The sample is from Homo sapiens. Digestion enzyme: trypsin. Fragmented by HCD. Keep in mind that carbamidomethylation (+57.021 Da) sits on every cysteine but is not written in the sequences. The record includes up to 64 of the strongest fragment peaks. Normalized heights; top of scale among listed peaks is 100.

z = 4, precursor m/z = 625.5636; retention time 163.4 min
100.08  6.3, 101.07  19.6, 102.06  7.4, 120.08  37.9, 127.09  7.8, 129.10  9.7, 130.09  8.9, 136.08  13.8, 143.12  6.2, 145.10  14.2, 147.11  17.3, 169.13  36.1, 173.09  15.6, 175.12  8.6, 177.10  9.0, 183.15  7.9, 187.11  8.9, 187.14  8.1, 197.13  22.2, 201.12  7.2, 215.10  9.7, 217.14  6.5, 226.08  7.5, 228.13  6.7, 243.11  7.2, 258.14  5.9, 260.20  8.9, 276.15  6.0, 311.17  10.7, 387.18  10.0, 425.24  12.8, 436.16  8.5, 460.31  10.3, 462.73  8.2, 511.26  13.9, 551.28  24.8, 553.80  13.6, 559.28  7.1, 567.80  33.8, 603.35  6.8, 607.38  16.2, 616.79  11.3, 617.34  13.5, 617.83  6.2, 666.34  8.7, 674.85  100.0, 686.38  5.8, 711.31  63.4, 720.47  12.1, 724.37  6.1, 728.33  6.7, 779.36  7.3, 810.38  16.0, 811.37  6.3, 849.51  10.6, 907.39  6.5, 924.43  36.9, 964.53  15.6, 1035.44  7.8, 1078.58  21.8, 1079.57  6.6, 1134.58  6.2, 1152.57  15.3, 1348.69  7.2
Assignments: Imm-Q 101.07, Imm-E 102.06, Imm-F 120.08, y1-H2O+ 129.10, y1-NH3+ 130.09, y1+ 147.11, a2+ 169.13, int(VD-CO) 187.11, b2+ 197.13, int(VD) 215.10, int(VQ) 228.13, int(QN) 243.11, y2-H2O+ 258.14, y2+ 276.15, b3+ 311.17, y3-NH3+ 387.18, int(PLVD) 425.24, int(CFQ) 436.16, b8++ 462.73, b9++ 511.26, y4+ 551.28, b5+ 559.28, b10++ 567.80, b11++ 617.34, b12-NH3++ 666.34, b12++ 674.85, y5+ 711.31, b13++ 724.37, y6+ 810.38, y7-NH3+ 907.39, b10+ 1134.58, b12+ 1348.69
Call: PVNTFVHEPLVDVQNVCFQEK
Confidence in the match: 0.99
Modified residues: only the fixed ones
Formula: C112H171N29O34S
Error: -0.4 ppm
Bond coverage: 14 of 20
Source protein: Ribonuclease pancreatic (RNASE1, P07998)
Location: 70-90
Neutral mass: 2498.225 Da